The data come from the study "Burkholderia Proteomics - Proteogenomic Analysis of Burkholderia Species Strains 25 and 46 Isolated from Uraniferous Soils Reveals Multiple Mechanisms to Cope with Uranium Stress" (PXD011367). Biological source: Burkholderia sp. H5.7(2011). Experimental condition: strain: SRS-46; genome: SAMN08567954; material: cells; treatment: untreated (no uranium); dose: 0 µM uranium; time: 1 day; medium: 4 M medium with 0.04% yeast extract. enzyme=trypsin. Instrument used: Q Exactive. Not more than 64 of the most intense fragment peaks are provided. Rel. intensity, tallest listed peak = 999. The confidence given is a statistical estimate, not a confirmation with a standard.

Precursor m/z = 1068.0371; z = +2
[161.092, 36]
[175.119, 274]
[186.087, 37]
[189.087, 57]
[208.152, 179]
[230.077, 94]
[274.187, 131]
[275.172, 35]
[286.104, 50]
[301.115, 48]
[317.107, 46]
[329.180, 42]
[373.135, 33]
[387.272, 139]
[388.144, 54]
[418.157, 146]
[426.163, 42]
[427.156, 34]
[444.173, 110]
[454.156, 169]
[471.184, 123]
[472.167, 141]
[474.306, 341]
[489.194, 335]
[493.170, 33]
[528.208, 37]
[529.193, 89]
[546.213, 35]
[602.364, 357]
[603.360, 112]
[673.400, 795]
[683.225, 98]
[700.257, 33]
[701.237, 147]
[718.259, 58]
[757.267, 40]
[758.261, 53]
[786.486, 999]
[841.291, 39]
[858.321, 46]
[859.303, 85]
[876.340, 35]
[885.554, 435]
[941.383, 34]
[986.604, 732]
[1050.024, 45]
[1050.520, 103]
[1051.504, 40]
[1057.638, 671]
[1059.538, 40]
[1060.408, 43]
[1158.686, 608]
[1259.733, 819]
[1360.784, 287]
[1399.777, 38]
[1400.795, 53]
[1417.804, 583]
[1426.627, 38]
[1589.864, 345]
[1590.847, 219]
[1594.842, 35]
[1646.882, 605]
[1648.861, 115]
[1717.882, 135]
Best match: TSDNAGD(cam)GTTTATVLAQSIVR, 90%
PTMs: carbamidomethylation on D7; Theoretical neutral mass: 2134.0502 Da; Measured neutral mass: 2134.060 Da; Residues whose order the peaks leave open: T1-S2, D3-N4
Ions assigned: [(161.09, "a2+"), (175.12, "y1+"), (186.09, "int(NA)"), (189.09, "b2+"), (230.08, "int(DN)"), (274.19, "y2+"), (286.10, "b3-H2O+"), (301.12, "int(DNA)"), (317.11, "int(SDN)"), (329.18, "int(QSI)"), (387.27, "y3+"), (388.14, "int(SDNA)"), (418.16, "b4+"), (471.18, "b5-H2O+"), (472.17, "b5-NH3+"), (474.31, "y4+"), (489.19, "b5+"), (528.21, "b6-H2O+"), (529.19, "b6-NH3+"), (546.21, "b6+"), (602.36, "y5+"), (673.40, "y6+"), (700.26, "b7-H2O+"), (701.24, "b7-NH3+"), (718.26, "b7+"), (757.27, "b8-H2O+"), (758.26, "b8-NH3+"), (786.49, "y7+"), (858.32, "b9-H2O+"), (859.30, "b9-NH3+"), (876.34, "b9+"), (885.55, "y8+"), (986.60, "y9+"), (1057.64, "y10+"), (1060.41, "b11-H2O+"), (1158.69, "y11+"), (1259.73, "y12+"), (1360.78, "y13+"), (1399.78, "y14-H2O+"), (1400.80, "y14-NH3+"), (1417.80, "y14+"), (1589.86, "y15+"), (1646.88, "y16+")]